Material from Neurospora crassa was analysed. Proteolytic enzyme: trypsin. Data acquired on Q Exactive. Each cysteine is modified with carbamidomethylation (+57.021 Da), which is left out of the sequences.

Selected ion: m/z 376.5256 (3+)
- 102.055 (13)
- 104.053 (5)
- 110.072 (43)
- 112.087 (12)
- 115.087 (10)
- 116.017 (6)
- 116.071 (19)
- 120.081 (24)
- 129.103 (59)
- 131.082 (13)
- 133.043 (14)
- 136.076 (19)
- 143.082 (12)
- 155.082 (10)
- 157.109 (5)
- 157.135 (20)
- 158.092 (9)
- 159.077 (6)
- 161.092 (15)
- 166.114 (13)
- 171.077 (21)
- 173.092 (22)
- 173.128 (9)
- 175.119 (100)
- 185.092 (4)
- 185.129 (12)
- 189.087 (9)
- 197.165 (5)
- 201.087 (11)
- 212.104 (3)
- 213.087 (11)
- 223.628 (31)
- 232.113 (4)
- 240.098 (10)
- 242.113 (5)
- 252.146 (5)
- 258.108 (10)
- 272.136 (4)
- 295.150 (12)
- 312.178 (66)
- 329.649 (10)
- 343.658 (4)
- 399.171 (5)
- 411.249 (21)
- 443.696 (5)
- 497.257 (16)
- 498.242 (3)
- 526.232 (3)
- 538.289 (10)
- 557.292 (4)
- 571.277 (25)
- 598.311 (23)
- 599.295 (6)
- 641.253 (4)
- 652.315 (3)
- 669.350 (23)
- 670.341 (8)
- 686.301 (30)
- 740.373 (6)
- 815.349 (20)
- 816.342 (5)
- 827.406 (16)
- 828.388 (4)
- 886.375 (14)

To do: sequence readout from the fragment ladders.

A neutral mass of 1126.555 Da follows from the precursor at m/z 376.5256 with charge 3+.

Starting from water plus a proton (19.018), the y series reads from the C-terminus:
y1 175.119: +156.101 = R
y2 312.178: +137.059 = H
y3 411.249: +99.071 = V
y4 571.277: +160.028 = C(+57.02)
y5 686.301: +115.024 = D
y6 815.349: +129.048 = E
y7 886.375: +71.026 = A
Delta (MH+ - last y): 241.19 = a gap that fits K + L/I (order open)

Partial sequence: [241.19 Da]AEDCVHR.

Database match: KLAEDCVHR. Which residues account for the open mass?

The gap of 241.19 is KL, calculated 241.179.
Calculated mass 1126.555 Da; observed 1126.555 Da.

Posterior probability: 0.99
Peak labels: 175.119 y1+ | 312.178 y2+ | 110.072 immonium H | 686.301 y5+ | 571.277 y4+ | 411.249 y3+ | 815.349 y6+ | 133.043 immonium C(cam) | 886.375 y7+ | 102.055 immonium E | 112.087 immonium R-NH3 | 295.150 y2-NH3+ | 158.092 y1-NH3+ | 443.696 y7++ | 157.109 y1-H2O+ | 399.171 y6-H2O++ | 557.292 b5+ | 343.658 y5++